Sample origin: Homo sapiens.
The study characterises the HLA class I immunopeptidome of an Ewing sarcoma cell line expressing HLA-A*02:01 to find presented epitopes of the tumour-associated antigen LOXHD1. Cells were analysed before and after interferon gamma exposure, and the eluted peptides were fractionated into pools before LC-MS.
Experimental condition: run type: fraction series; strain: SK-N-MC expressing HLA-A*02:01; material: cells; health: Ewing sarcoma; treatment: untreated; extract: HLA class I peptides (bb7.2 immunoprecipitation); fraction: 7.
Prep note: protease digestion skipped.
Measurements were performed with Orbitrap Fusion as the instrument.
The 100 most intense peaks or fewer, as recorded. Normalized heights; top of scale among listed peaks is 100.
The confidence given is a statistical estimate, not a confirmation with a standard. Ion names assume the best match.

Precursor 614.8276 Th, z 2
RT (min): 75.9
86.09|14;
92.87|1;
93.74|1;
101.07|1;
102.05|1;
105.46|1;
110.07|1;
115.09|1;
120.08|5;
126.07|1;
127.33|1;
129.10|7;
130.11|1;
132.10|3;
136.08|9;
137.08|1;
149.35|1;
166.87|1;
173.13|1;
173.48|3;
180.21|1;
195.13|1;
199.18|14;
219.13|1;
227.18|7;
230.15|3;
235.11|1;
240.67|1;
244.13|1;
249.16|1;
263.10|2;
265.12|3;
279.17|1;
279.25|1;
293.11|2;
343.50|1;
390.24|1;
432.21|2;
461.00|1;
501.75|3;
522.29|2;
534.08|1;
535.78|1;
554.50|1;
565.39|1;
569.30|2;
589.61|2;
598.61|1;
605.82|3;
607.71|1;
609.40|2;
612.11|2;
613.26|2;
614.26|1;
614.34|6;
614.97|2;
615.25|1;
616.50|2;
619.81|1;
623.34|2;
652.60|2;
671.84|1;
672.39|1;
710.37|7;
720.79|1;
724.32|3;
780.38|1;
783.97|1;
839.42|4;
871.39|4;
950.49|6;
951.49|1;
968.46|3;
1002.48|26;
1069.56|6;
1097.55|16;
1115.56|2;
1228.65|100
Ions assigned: imm. L/I (86.09), imm. E (102.05), imm. F (120.08), y1 (132.10), imm. Y (136.08), imm. Y M+1 (137.08), a2 (199.18), b2 (227.18), internal-TK (230.15), internal-DF-CO (235.11), internal-KD (244.13), internal-DF (263.10), internal-YE-CO (265.12), y2 (279.17), internal-YE (293.11), b3 (390.24), internal-STKD (432.21), y8++ (501.75), y4 (522.29), parent-H2O++ (605.82), y5 (623.34), y6 (710.37), y7 (839.42), b8 (950.49), b8 M+1 (951.49), y8 (1002.48), a9 (1069.56), b9 (1097.55), y9 (1115.56), parent (1228.65)
Best match: LLYESTKDFL
Estimated confidence: confident
Chemical formula: C58H89N11O18
Monoisotopic mass: 1227.6387 Da
Share of listed intensity explained: 78%
Bond coverage: 8 of 9
Protein match: Coiled-coil domain-containing protein 77 (CCDC77, Q9BR77)
Measured neutral mass: 1227.641 Da